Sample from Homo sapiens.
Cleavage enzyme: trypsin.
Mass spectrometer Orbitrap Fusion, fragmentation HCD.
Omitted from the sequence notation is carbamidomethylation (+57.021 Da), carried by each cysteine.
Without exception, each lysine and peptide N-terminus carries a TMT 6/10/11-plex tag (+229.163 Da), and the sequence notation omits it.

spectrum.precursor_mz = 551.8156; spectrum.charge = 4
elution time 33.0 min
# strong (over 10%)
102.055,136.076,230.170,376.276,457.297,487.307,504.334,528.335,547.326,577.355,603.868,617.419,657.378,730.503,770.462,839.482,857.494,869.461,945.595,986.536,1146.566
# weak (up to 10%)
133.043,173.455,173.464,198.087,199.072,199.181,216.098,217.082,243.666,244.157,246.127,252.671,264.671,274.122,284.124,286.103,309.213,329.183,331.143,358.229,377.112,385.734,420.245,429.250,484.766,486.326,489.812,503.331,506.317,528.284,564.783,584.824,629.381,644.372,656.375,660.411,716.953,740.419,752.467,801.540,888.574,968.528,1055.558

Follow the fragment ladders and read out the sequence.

Neutral mass 2203.233 Da (precursor m/z 551.8156, 4+).

The y series is read from the C-terminus and starts from water plus a proton (19.018):
y1 376.276: +357.258 = K(+229.16)
y2 504.334: +128.058 = Q
y3 617.419: +113.085 = L/I
y4 730.503: +113.084 = L/I
y5 801.540: +71.037 = A
y6 888.574: +87.034 = S
y7 945.595: +57.021 = G
MH+ minus the last y ion: 1258.65 = a gap that this step does not resolve

b-ion series, N-terminus onward, starting at 1.007 (a proton):
b1 358.229: +357.222 = Q with the terminal +229.16
b2 457.297: +99.068 = V
b3 528.335: +71.038 = A
b4 657.378: +129.043 = E
b5 770.462: +113.084 = L/I
b6 857.494: +87.032 = S
b7 986.536: +129.042 = E
b8 1146.566: +160.030 = C(+57.02)

b 1146.566 plus y 945.595 differs from the neutral mass plus two protons by 113.09 = L/I

Matched peptide: QVAELSECIGSALIQK. Calculated mass: 2203.229 Da. Telling L from I takes more than these masses.

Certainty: 0.99
Ions assigned: 376.276 [y_1 +K] | 504.334 [y_2 +Q] | 252.671 [y_2^2] | 617.419 [y_3 +I] | 309.213 [y_3^2] | 730.503 [y_4 +L] | 801.540 [y_5 +A] | 888.574 [y_6 +S] | 945.595 [y_7 +G] | 358.229 [b_1 +Q] | 457.297 [b_2 +V] | 528.335 [b_3 +A] | 657.378 [b_4 +E] | 770.462 [b_5 +L] | 857.494 [b_6 +S] | 986.536 [b_7 +E] | 1146.566 [b_8 +C] | 486.326 [y_2-H2O] | 487.307 [y_2-NH3] | 244.157 [y_2-NH3^2] | 839.482 [b_6-H2O] | 968.528 [b_7-H2O] | 629.381 [a_4] | 198.087 [int(GSA-H2O)] | 199.072 [int(SE-H2O)] | 216.098 [int(GSA)] | 217.082 [int(SE)] | 246.127 [int(CI-CO)] | 274.122 [int(CI)] | 329.183 [int(IGSA)] | 331.143 [int(CIG)] | 377.112 [int(SEC)] | 102.055 [imm. E] | 133.043 [imm. C(cam)] | 230.170 [whole tag]